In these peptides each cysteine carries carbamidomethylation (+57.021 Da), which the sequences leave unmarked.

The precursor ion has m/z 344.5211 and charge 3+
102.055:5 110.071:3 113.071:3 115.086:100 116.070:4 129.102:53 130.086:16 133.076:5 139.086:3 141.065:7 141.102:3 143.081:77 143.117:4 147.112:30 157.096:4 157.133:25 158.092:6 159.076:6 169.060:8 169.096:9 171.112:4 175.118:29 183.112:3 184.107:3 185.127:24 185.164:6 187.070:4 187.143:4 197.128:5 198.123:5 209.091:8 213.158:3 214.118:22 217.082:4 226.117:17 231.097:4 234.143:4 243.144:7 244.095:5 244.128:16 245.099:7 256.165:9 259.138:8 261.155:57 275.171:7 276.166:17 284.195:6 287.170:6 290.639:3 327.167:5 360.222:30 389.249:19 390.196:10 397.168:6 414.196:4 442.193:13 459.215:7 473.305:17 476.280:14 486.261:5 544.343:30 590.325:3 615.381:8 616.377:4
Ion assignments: y1 = 175.118, y2 = 276.166, y3 = 389.249, y4 = 476.280, y5 2+ = 287.170, b4 = 459.215, y1-NH3 = 158.092, y2-NH3 = 259.138, b2-H2O = 198.123, b3-H2O = 327.167, b4-NH3 = 442.193, imm E = 102.055
Top candidate: KSENPSITR [confident]
PTMs: none
Elemental formula: C42H74N14O16
Monoisotopic mass: 1030.5407 Da
Error: +0.7 ppm
Backbone bonds with an ion: 5 of 8
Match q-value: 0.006
Residues whose order the peaks leave open: K1-N4
Looks chimeric with: AAALVNK (2+, m/z 343.71): b2 = 143.081, y1 = 147.112, b3 = 214.118, y2 = 261.155, y3 = 360.222, y4 = 473.305, y5 = 544.343, y6 = 615.381

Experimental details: The peptides result from digestion with trypsin. Spectra from Q Exactive, fragmentation method HCD.